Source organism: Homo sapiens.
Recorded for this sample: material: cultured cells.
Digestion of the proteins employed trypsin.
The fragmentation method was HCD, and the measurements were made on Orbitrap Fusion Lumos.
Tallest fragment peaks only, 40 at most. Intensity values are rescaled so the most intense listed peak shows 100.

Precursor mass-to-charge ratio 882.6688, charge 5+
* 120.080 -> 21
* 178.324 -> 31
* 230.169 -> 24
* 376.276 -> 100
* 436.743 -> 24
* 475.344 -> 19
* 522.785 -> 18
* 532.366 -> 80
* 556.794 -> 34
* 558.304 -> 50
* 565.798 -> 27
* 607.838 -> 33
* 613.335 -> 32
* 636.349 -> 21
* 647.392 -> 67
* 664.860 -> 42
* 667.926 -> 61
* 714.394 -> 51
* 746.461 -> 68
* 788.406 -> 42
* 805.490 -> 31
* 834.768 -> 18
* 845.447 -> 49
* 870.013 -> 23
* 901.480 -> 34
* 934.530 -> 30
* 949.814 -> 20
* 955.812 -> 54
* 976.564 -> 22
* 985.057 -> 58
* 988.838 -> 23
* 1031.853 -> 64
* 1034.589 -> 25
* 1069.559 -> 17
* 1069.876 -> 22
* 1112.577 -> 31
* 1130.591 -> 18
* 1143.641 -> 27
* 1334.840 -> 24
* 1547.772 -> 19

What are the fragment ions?
y1 376.276
y2 475.344
y3 532.366
y4 647.392
y5 746.461
y7 976.564
b7²⁺ 436.743
b9²⁺ 522.785
b10²⁺ 558.304
b11²⁺ 607.838
b12²⁺ 636.349
b13²⁺ 664.860
b14²⁺ 714.394
b16²⁺ 845.447
b24³⁺ 834.768
b27³⁺ 955.812
b28³⁺ 988.838
b29³⁺ 1031.853
F immonium 120.080
intact tag 230.169

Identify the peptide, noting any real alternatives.
[TMT6plex]-RGTGGVDTAAVGGVFDVSNADRLGFSEVELVQMVVDGVK[TMT6plex]
Certainty: high
Other candidates: none in contention

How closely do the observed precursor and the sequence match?
Against the calculated m/z of 882.6693, the error is -0.6 ppm.

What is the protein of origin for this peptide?
Creatine kinase B-type (CKB, P12277), residues 320 to 358.